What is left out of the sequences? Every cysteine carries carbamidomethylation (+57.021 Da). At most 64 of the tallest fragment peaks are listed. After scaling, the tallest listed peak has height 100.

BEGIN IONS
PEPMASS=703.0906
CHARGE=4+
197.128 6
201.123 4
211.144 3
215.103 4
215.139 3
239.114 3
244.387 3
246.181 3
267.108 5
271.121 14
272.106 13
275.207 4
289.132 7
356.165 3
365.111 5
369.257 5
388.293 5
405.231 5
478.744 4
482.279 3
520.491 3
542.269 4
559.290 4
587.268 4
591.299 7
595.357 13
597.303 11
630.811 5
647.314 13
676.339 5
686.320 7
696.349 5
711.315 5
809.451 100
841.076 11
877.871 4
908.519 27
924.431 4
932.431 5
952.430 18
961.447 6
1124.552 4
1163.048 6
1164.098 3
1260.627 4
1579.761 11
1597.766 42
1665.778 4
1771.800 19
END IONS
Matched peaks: 711.315 = y5; 356.165 = y5++; 924.431 = y7 +NV; 1597.766 = y13; 932.431 = y15++ +HE; 1163.048 = y19++; 841.076 = y21+++ +PV; 289.132 = b2 +CK; 542.269 = b9++; 1579.761 = y13-H2O; 271.121 = b2-H2O; 272.106 = b2-NH3; 559.290 = int PVNTF
Ranked matches:
  CKPVNTFVHEPLVDVQNVCFQEK plus a sodium ion in place of a proton (+21.982 Da), site not determined (0.40)
  something unlisted (0.60)
Precursor neutral mass: 2808.333 Da

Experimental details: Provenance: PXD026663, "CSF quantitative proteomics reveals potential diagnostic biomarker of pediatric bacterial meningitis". Sample species: Homo sapiens. Sample conditions: material: cerebrospinal fluid. Proteolytic enzyme: trypsin. The peptides were measured on Q Exactive. Peaks come from MaxQuant's processed lists, in which most multiply charged fragments are given as 1+.